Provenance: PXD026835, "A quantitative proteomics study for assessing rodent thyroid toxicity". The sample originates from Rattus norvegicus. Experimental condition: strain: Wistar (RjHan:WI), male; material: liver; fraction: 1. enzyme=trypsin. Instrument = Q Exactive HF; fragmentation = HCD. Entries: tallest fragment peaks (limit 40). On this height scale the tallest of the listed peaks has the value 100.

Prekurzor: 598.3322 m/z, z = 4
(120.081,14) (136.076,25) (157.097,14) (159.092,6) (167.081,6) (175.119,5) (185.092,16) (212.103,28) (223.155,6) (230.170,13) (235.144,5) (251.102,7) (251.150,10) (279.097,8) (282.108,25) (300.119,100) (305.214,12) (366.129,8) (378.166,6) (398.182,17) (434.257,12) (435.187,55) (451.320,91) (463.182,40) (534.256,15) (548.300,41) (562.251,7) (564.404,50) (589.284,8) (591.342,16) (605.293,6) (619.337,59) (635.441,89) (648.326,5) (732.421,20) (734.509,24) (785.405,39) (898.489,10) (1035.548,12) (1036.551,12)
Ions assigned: 175.119: y(1); 589.284: y(5); 785.405: y(7); 898.489: y(8); 1035.548: y(9); 434.257: b(1); 548.300: b(2); 619.337: b(3); 732.421: b(4); 591.342: a(3); 398.182: internal PNW; 648.326: internal PNWLH; 136.076: imm. Y; 159.092: imm. W; 305.214: tag ion; 1036.551: y(9)+i
Best match: [TMTpro]-ENALLPNWLHLPVGYHGR
P(correct): 99%
Modified residues: a TMTpro tag on the N-terminus | Molecular formula: C105[13C]7H169N29[15N]2O27 | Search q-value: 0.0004 | Order not shown by the fragments: L5-L9, P12-V13, G14-G17